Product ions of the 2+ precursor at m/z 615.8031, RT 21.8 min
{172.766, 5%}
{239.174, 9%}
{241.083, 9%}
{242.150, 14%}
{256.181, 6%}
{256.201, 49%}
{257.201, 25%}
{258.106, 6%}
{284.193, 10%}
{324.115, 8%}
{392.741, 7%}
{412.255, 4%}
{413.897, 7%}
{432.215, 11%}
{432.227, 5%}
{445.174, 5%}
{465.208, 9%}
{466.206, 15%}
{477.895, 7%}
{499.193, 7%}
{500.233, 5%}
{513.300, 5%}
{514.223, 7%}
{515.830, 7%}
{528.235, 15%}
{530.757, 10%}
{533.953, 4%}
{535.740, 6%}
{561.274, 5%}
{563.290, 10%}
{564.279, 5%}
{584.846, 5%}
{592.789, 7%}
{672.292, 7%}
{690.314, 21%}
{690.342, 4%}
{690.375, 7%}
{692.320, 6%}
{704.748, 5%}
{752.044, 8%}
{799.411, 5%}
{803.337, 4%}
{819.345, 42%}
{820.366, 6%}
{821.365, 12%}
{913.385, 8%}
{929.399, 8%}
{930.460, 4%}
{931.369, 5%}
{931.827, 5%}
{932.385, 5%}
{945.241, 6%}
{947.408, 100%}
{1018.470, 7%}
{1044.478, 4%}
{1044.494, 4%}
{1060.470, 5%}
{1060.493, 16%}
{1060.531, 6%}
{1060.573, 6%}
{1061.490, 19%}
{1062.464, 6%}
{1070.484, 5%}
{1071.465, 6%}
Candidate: [Carbamidomethyl]-LLQEEEQER
Posterior probability: 80%
Other contenders: other (confidence 20%)
Fragment assignments: y7 = 947.41, a2 = 256.20, y6 = 819.35, y5 = 690.31, y8 iso1 = 1061.49, y8 = 1060.49, internal LQ = 242.15, y3 = 432.22, b2 = 284.19, y8(2+) = 530.76, y7-H2O(2+) = 465.21, y7-H2O = 929.40, y5-H2O = 672.29, internal LQEE = 500.23, y4 = 561.27, b3 = 412.26

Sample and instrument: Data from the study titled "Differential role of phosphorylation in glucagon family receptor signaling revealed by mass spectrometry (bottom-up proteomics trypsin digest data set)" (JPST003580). The analysed material came from Homo sapiens. FreeStyle 293-F lysates; anti-FLAG (or streptavidin) enrichment on AssayMap Bravo; reduction, alkylation, trypsin/Lys-C digest; nanoElute C18 80 min gradient on timsTOF Pro, DDA-PASEF and DIA-PASEF; Mascot search and Skyline quantification. Sample conditions: strain: FreeStyle 293-F; material: cells; treatment: vehicle (DMSO); time: 10 min. Digestion: trypsin.